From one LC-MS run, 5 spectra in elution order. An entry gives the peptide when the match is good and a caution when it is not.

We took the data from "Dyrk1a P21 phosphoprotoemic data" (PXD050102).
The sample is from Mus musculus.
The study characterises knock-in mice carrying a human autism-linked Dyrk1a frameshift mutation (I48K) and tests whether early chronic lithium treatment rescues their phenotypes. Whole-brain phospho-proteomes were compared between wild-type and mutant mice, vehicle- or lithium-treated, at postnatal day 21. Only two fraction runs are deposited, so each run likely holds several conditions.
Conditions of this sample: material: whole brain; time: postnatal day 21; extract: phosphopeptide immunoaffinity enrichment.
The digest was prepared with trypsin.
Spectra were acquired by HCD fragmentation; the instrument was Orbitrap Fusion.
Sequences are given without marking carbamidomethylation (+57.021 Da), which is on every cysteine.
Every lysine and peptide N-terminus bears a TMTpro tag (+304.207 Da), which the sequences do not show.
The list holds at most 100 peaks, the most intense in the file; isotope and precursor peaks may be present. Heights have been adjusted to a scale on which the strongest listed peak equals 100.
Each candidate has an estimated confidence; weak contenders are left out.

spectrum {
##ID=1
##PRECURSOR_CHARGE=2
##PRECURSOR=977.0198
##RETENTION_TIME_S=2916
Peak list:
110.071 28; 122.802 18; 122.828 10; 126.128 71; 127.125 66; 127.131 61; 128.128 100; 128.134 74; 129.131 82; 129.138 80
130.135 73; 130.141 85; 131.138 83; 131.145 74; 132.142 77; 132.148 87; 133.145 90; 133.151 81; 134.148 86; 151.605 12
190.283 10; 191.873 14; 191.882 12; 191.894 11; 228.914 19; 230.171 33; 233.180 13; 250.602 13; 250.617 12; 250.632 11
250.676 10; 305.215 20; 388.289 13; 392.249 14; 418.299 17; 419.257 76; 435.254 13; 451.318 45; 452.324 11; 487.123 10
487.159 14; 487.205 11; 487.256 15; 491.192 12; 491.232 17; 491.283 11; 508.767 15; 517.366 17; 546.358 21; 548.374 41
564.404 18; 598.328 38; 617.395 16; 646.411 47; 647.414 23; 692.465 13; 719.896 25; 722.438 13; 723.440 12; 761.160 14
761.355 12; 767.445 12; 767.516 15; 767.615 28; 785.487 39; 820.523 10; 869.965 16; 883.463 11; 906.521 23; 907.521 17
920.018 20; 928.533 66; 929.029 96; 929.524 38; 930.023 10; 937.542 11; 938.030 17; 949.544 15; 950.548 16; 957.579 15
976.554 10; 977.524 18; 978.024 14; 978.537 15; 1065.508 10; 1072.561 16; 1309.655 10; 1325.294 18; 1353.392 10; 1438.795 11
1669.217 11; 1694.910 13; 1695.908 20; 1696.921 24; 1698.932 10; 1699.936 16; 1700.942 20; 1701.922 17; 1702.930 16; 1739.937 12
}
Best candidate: LVEPHS[Phospho]PSPSSK [90%]
Modified residues: phosphorylation on S6
Interpreted peaks: 110.071: imm(H), 126.128: reporter, 127.125: reporter, 127.131: reporter, 128.128: reporter, 128.134: reporter, 129.131: reporter, 129.138: reporter, 130.135: reporter, 130.141: reporter, 131.138: reporter, 131.145: reporter, 132.142: reporter, 132.148: reporter, 133.145: reporter, 133.151: reporter, 134.148: reporter, 305.215: whole tag, 418.299: b1, 451.318: y1, 452.324: y1 isotope, 517.366: b2, 646.411: b3, 647.414: b3 isotope, 722.438: y4, 723.440: y4 isotope, 906.521: y6, 907.521: y6 isotope, 949.544: b6-98, 950.548: b6-98 isotope

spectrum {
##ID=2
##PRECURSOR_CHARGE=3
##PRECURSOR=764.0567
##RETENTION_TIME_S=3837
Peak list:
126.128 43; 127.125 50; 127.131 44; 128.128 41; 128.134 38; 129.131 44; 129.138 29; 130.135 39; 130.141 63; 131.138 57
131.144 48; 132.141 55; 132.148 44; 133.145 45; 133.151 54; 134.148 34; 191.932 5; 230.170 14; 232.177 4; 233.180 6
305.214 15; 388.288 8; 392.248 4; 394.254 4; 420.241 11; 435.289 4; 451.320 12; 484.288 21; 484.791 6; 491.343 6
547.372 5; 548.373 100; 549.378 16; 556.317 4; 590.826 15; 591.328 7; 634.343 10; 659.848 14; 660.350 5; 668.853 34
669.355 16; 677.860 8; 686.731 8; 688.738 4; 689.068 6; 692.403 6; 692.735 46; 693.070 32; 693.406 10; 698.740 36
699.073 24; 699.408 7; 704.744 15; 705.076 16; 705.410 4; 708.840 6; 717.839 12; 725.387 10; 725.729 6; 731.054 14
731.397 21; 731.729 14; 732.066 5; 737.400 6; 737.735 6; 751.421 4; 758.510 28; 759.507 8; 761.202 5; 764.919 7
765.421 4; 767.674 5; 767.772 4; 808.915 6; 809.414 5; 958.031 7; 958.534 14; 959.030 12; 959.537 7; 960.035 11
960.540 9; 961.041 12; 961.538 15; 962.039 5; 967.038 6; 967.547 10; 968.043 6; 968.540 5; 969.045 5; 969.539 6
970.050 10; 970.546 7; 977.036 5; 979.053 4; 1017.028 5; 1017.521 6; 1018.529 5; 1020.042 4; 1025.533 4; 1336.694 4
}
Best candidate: DKDSGS[Phospho]SS[Phospho]PLPK [60%]; or DKDSGSS[Phospho]S[Phospho]PLPK [30%]
The doubt is over which residue is modified.
Protein: Glucocorticoid-induced transcript 1 protein (Glcci1, Q8K3I9)
Species: Mus musculus
Interpreted peaks for the first candidate: 126.128: reporter, 127.125: reporter, 127.131: reporter, 128.128: reporter, 128.134: reporter, 129.131: reporter, 129.138: reporter, 130.135: reporter, 130.141: reporter, 131.138: reporter, 131.144: reporter, 132.141: reporter, 132.148: reporter, 133.145: reporter, 133.151: reporter, 134.148: reporter, 305.214: whole tag, 392.248: a1, 420.241: b1, 451.320: y1, 484.288: b3^2, 484.791: b3^2 isotope, 548.373: y2, 549.378: y2 isotope, 556.317: b5^2, 590.826: b6-98^2, 591.328: b6-98^2 isotope, 634.343: b7-98^2, 717.839: b8-98^2, 731.397: prec-98^3, 731.729: prec-98^3 isotope, 732.066: prec-98^3 2nd isotope, 758.510: y4, 759.507: y4 isotope

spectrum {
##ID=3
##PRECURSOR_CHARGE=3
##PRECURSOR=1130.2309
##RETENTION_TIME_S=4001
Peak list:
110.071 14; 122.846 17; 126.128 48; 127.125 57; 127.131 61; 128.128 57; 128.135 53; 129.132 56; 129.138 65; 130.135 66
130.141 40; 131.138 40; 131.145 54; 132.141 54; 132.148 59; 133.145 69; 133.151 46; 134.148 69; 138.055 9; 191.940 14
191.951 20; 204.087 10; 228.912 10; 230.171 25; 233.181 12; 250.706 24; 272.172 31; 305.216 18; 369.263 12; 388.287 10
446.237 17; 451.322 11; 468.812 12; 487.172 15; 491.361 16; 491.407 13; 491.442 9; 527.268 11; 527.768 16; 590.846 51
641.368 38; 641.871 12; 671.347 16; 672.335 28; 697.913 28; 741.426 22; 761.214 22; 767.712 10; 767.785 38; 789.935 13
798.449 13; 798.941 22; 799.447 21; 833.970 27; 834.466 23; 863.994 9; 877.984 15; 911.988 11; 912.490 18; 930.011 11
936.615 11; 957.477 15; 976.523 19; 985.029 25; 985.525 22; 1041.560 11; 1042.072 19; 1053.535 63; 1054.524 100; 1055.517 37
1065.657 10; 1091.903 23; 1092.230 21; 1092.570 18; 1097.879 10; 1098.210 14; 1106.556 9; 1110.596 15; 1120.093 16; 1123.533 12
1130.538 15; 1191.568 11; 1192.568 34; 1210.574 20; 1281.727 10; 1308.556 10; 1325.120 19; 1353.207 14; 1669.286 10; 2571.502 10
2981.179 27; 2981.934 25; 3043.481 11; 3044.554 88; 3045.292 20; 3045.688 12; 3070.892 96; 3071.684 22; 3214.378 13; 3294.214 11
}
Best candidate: KQAEDTISNASSQLSS[Phospho]PPTSPQSSPR [80%]; or KQAEDTISNASSQLS[Phospho]SPPTSPQSSPR [15%]
The doubt is over which residue is modified.
Protein: Rap guanine nucleotide exchange factor 2 (Rapgef2, Q8CHG7)
Species: Mus musculus
Interpreted peaks for the first candidate: 126.128: reporter, 127.125: reporter, 127.131: reporter, 128.128: reporter, 128.135: reporter, 129.132: reporter, 129.138: reporter, 130.135: reporter, 130.141: reporter, 131.138: reporter, 131.145: reporter, 132.141: reporter, 132.148: reporter, 133.145: reporter, 133.151: reporter, 134.148: reporter, 272.172: y2, 305.216: whole tag, 369.263: b1^2, 446.237: y4, 468.812: b3^2, 527.268: y10^2, 590.846: b5^2, 641.368: b6^2, 641.871: b6^2 isotope, 671.347: y6, 697.913: b7^2, 741.426: b8^2, 789.935: b9-17^2, 798.449: b9^2, 833.970: b10^2, 834.466: b10^2 isotope, 911.988: b12-18^2, 912.490: b12-17^2, 936.615: b3, 976.523: b13-17^2, 985.029: b13^2, 985.525: b13^2 isotope, 1041.560: b14^2, 1053.535: y10, 1065.657: b4, 1281.727: b6

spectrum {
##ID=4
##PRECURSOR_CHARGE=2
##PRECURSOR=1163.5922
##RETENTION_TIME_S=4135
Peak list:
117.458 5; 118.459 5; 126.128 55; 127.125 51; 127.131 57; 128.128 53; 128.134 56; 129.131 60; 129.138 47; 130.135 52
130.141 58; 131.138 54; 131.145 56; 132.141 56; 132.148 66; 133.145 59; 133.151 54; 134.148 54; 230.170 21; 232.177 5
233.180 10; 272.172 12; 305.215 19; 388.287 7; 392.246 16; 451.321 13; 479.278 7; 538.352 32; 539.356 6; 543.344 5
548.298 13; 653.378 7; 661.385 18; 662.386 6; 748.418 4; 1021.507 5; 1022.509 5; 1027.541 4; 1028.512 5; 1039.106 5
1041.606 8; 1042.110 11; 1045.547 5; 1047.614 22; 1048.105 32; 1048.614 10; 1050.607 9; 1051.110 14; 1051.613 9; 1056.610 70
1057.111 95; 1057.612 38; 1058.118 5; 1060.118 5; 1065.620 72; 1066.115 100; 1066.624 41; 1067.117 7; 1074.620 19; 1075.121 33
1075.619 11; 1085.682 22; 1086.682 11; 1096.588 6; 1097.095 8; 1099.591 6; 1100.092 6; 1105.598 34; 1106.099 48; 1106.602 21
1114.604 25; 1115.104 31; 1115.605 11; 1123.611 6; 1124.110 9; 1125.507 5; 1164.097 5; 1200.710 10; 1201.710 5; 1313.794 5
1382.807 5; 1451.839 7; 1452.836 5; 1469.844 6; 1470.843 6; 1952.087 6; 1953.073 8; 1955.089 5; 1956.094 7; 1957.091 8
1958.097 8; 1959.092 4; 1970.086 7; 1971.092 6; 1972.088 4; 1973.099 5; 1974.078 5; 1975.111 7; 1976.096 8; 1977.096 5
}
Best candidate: SSSIS[Phospho]S[Phospho]IDKDSK [75%]; or SSS[Phospho]ISS[Phospho]IDKDSK [25%]
The doubt is over which residue is modified.
Protein: Syntaxin-binding protein 5-like (Stxbp5l, Q5DQR4)
Species: Mus musculus
Interpreted peaks for the first candidate: 126.128: reporter, 127.125: reporter, 127.131: reporter, 128.128: reporter, 128.134: reporter, 129.131: reporter, 129.138: reporter, 130.135: reporter, 130.141: reporter, 131.138: reporter, 131.145: reporter, 132.141: reporter, 132.148: reporter, 133.145: reporter, 133.151: reporter, 134.148: reporter, 305.215: whole tag, 392.246: b1, 451.321: y1, 479.278: b2, 538.352: y2, 539.356: y2 isotope, 548.298: b3-18, 653.378: y3, 661.385: b4-18, 662.386: b4-18 isotope, 748.418: b5-98, 1085.682: y4, 1086.682: y4 isotope, 1114.604: prec-98^2, 1115.104: prec-98^2 isotope, 1115.605: prec-98^2 2nd isotope, 1200.710: y5, 1201.710: y5 isotope, 1313.794: y6, 1382.807: y7-98

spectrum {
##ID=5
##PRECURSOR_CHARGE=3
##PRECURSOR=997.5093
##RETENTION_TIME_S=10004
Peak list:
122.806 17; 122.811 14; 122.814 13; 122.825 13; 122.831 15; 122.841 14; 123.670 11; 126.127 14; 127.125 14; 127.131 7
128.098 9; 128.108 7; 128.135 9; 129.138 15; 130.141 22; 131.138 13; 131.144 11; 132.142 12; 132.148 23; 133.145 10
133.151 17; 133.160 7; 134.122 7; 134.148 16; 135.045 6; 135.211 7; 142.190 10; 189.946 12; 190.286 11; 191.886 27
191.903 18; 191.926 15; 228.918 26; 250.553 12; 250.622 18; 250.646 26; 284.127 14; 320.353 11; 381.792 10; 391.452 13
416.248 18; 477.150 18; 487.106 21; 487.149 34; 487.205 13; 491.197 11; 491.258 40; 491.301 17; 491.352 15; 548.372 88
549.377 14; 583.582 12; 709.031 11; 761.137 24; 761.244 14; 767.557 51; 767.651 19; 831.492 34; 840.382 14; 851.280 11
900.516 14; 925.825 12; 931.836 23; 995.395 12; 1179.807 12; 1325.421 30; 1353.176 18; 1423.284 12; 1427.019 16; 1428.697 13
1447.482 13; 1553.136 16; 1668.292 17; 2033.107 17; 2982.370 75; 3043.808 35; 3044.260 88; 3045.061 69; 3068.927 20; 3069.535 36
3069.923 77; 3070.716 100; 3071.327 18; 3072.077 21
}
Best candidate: LS[Phospho]S[Phospho]GEGPVLANVSELELPADPK [60%]
Interpreted peaks: 126.127: reporter, 127.125: reporter, 127.131: reporter, 128.135: reporter, 129.138: reporter, 130.141: reporter, 131.138: reporter, 131.144: reporter, 132.142: reporter, 132.148: reporter, 133.145: reporter, 133.151: reporter, 134.148: reporter, 416.248: y5^2, 548.372: y2, 549.377: y2 isotope, 831.492: y5, 840.382: b5-98, 900.516: y14^2, 995.395: b6